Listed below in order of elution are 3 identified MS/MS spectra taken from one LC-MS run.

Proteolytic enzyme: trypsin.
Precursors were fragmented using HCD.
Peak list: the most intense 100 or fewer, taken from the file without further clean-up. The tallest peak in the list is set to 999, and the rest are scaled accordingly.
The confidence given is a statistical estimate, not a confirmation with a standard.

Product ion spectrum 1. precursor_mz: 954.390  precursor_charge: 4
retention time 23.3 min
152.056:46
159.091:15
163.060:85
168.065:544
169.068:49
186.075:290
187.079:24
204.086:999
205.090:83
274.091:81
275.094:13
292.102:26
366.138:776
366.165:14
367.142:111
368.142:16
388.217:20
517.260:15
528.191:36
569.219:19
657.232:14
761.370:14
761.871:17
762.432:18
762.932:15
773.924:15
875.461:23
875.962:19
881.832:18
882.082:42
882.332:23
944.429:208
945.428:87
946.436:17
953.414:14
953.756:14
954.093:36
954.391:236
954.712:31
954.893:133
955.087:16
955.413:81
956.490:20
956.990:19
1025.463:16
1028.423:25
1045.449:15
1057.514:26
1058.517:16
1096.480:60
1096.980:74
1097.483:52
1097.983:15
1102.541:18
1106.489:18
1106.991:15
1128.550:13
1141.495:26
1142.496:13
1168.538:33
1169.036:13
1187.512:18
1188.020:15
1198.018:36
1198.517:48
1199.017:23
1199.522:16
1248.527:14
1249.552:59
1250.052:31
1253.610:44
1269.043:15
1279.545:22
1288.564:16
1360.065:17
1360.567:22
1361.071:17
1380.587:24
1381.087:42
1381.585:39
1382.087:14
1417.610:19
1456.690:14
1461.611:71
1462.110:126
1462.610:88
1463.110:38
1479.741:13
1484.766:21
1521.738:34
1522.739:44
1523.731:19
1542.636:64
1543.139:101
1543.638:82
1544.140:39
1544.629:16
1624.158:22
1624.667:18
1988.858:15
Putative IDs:
1. WNNTGC[Carbamidomethyl]QALPSQDEGPSK plus an N-glycan near 1826 Da; its composition is open | high, 90%
Observed mass: 3813.531 Da
Matched peaks: imm W (159.091), HexNAc-2H2O oxonium (168.065), HexNAc-2H2O oxonium+i (169.068), HexNAc-H2O oxonium (186.075), HexNAc-H2O oxonium+i (187.079), HexNAc oxonium (204.086), HexNAc oxonium+i (205.090), HexHexNAc oxonium (366.138), HexHexNAc oxonium+i (367.142), HexHexNAc oxonium+2i (368.142), y_4 (388.217), y_5 (517.260), Hex2HexNAc oxonium (528.191), y_9 (944.429), y_9+i (945.428), y_9+2i (946.436), parent^4 (954.391), b_9-NH3 (1028.423), b_9 (1045.449), y_10 (1057.514), y_10+i (1058.517), Y1^2 (1096.480), Y1^2+i (1096.980), Y1^2+2i (1097.483), Y1^2+3i (1097.983), y_11 (1128.550), Y2^2 (1198.018), Y2^2+i (1198.517), Y2^2+2i (1199.017), Y2^2+3i (1199.522), Y4^2 (1360.065), Y4^2+i (1360.567), Y4^2+2i (1361.071), Y0 (1988.858)

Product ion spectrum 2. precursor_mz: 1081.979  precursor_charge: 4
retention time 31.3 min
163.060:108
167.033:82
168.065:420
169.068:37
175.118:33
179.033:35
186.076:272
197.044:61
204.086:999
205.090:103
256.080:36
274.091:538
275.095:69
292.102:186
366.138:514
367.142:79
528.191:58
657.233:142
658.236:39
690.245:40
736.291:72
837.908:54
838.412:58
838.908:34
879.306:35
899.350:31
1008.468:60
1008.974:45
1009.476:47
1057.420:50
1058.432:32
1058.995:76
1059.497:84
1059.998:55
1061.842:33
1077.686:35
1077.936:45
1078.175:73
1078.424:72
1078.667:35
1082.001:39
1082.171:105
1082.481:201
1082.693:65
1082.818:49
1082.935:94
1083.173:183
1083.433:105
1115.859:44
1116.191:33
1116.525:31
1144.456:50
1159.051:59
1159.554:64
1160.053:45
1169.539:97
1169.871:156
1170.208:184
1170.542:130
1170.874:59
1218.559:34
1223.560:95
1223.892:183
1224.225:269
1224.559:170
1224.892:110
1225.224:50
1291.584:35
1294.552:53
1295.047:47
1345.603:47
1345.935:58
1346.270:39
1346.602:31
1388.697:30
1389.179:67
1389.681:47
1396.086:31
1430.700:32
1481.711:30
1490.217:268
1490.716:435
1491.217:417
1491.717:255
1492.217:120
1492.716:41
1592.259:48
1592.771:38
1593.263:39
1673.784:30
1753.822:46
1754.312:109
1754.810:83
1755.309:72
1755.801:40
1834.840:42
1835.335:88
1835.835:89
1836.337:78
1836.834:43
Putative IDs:
1. FVNVTVTPEDQC[Carbamidomethyl]RPNNVC[Carbamidomethyl]TGVLTR, carrying an N-glycan of composition HexNAc3Hex4NeuAc1 (+1548.545 Da) at an undetermined site | high, 90%
Observed mass: 4323.887 Da
Matched peaks: HexNAc-2H2O oxonium (168.065), HexNAc-2H2O oxonium+i (169.068), y_1 (175.118), HexNAc-H2O oxonium (186.076), HexNAc oxonium (204.086), HexNAc oxonium+i (205.090), NeuAc-H2O oxonium (274.091), NeuAc-H2O oxonium+i (275.095), NeuAc oxonium (292.102), HexHexNAc oxonium (366.138), HexHexNAc oxonium+i (367.142), Hex2HexNAc oxonium (528.191), HexHexNAcNeuAc oxonium (657.233), HexHexNAcNeuAc oxonium+i (658.236), y_14^2 (837.908), y_14^2+i (838.412), y_14^2+2i (838.908), y_17^2 (1008.468), y_17^2+i (1008.974), y_17^2+2i (1009.476), y_18^2 (1058.995), y_18^2+i (1059.497), y_18^2+2i (1059.998), y_20^2 (1159.051), y_20^2+i (1159.554), y_20^2+2i (1160.053), Y4^3 (1169.539), Y4^3+i (1169.871), Y4^3+2i (1170.208), Y4^3+3i (1170.542), Y5^3 (1223.560), Y5^3+i (1223.892), Y5^3+2i (1224.225), Y5^3+3i (1224.559), Y1^2 (1490.217), Y1^2+i (1490.716), Y1^2+2i (1491.217), Y1^2+3i (1491.717), Y5^2 (1834.840), Y5^2+i (1835.335), Y5^2+2i (1835.835), Y5^2+3i (1836.337)

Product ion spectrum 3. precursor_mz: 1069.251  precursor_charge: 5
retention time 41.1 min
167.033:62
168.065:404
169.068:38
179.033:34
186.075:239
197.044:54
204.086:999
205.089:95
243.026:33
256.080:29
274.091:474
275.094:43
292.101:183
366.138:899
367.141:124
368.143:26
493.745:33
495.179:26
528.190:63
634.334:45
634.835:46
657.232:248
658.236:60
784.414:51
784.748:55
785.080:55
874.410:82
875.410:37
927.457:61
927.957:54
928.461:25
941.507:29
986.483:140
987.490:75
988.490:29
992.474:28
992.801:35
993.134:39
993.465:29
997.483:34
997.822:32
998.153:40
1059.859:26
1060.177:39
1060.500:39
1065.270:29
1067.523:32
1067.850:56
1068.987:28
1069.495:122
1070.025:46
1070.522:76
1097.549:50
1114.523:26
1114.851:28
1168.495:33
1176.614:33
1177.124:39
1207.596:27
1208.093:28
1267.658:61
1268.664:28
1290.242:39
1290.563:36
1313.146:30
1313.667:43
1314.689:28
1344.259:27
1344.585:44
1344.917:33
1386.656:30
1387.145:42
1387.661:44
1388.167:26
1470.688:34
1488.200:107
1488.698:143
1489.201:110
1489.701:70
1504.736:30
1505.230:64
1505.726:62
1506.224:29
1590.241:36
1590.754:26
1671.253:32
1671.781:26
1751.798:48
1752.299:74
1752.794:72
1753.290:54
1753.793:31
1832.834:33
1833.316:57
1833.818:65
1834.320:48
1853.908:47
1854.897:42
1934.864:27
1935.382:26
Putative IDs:
1. N[Glycan:HexNAc5Hex6NeuAc2]ISDGFDGIPDNVDAALALPAHSYSGR | high, 90%
PTMs: an N-glycan of composition HexNAc5Hex6NeuAc2 on N1 | Matched intensity: 65% | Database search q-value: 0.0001 | Observed mass: 5341.219 Da
Matched peaks: HexNAc-2H2O oxonium (168.065), HexNAc-2H2O oxonium+i (169.068), HexNAc-H2O oxonium (186.075), HexNAc oxonium (204.086), HexNAc oxonium+i (205.089), NeuAc-H2O oxonium (274.091), NeuAc-H2O oxonium+i (275.094), NeuAc oxonium (292.101), HexHexNAc oxonium (366.138), HexHexNAc oxonium+i (367.141), HexHexNAc oxonium+2i (368.143), Hex2HexNAc oxonium (528.190), HexHexNAcNeuAc oxonium (657.232), HexHexNAcNeuAc oxonium+i (658.236), y_8 (874.410), y_8+i (875.410), y_18^2 (927.457), y_18^2+i (927.957), y_18^2+2i (928.461), Y1^3 (992.474), Y1^3+i (992.801), Y1^3+2i (993.134), Y1^3+3i (993.465), Y0^2 (1386.656), Y1^2 (1488.200), Y1^2+i (1488.698), Y1^2+2i (1489.201), Y1^2+3i (1489.701), Y4^2 (1751.798), Y4^2+i (1752.299), Y4^2+2i (1752.794), Y4^2+3i (1753.290), Y5^2 (1832.834), y_18 (1853.908), y_18+i (1854.897)